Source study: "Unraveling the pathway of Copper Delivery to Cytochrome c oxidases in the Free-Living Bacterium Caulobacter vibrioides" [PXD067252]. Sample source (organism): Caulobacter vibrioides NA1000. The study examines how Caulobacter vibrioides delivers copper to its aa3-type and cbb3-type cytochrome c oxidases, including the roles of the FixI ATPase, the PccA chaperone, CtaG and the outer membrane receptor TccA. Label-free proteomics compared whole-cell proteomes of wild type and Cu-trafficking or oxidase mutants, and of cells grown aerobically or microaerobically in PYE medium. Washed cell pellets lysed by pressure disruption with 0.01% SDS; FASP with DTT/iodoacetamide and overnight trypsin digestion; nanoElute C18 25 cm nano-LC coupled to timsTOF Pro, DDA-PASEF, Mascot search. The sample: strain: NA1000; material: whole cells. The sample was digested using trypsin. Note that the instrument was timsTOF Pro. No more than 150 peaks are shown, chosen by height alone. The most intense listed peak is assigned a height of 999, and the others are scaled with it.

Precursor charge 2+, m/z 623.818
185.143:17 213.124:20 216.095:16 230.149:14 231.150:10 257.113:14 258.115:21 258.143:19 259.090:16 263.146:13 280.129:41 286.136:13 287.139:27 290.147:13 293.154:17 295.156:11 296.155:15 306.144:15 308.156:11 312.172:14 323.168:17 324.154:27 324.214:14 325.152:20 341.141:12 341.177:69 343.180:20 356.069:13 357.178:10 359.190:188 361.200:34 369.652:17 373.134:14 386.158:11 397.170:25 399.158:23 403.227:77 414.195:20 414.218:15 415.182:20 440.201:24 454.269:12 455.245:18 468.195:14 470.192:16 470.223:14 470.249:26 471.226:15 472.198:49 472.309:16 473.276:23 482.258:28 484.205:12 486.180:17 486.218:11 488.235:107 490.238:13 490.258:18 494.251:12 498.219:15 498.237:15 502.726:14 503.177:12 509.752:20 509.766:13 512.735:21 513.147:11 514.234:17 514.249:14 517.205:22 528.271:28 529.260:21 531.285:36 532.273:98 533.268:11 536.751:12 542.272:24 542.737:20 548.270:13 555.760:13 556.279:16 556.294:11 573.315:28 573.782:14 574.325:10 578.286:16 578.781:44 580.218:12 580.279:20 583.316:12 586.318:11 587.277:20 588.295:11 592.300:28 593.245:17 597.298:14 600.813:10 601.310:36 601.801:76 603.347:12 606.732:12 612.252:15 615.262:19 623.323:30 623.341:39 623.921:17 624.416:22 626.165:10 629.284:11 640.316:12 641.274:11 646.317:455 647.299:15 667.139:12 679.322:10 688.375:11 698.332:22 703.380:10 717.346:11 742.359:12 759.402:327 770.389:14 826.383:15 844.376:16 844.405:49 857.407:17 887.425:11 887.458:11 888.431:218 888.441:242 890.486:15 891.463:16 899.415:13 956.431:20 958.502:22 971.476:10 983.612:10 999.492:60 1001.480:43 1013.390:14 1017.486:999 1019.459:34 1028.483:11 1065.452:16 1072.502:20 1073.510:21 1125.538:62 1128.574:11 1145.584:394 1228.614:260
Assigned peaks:
ion	m/z
y3+ +EVR	403.227
y5+ +QD	646.317
y6+ +L	759.402
y7+ +E	888.441
b4+	359.190
b5+ +E	488.235
b6+ +L	601.310
b8+ +QD	844.405
b10+ +EV	1072.502
y5-NH3+	629.284
y6-NH3+	742.359
y9-H2O+	1028.483
b4-H2O+	341.177
b5-H2O+	470.223
b6-H2O+	583.316
b8-H2O+	826.383
b9-NH3+	956.431
internal LQD	357.178
internal QDE	373.134
internal ELQD	486.218
b10+ isotope	1073.510
Sequence: SIASELQDEVR, probability 98%
Mods: none
Explained intensity: 29%
Measured neutral mass: 1245.621 Da
Order not shown by the fragments: S1-S4, Q7-D8, E9-V10